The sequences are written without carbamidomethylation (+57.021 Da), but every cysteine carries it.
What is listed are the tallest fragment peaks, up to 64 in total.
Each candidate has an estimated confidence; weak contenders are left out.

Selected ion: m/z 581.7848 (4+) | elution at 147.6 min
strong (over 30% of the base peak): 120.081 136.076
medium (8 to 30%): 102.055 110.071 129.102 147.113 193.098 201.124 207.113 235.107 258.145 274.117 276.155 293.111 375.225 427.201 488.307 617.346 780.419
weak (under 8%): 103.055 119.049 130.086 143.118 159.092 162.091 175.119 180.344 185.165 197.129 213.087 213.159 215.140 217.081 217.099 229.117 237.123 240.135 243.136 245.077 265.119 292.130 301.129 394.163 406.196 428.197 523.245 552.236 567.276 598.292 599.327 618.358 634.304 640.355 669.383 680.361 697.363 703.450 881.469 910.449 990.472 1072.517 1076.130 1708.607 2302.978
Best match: FSGYPLYHSVYETYELVEK - secure
Monoisotopic mass: 2323.1049 Da
Share of listed intensity explained: 80%
Bond coverage: 10 of 18
Neutral mass: 2323.110 Da
Interpreted peaks: 102.055 -> immonium E; 110.071 -> immonium H; 120.081 -> immonium F; 129.102 -> y1-18; 130.086 -> y1-17; 136.076 -> immonium Y; 147.113 -> y1; 185.165 -> int(LV-28); 201.124 -> int(VE-28); 207.113 -> a2; 213.159 -> int(LV); 215.140 -> int(EL-28); 217.099 -> b2-18; 229.117 -> int(VE); 235.107 -> b2; 237.123 -> int(TY-28); 243.136 -> int(EL); 258.145 -> y2-18; 265.119 -> int(TY); 274.117 -> b3-18; 276.155 -> y2; 292.130 -> b3; 293.111 -> int(YE); 301.129 -> int(YH); 375.225 -> y3; 394.163 -> int(YET); 406.196 -> int(YEL); 488.307 -> y4; 552.236 -> b5; 567.276 -> b10-18^2+; 617.346 -> y5; 697.363 -> int(PLYHSV); 780.419 -> y6; 881.469 -> y7

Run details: Organism of origin: Homo sapiens. Sample conditions: material: prostate tissue, FFPE radical prostatectomy; extract: whole cell protein extract, FASP digest; method: super-SILAC spike-in, SAX fractionation, Q Exactive. Digestion of the proteins employed trypsin. Precursors were fragmented using HCD.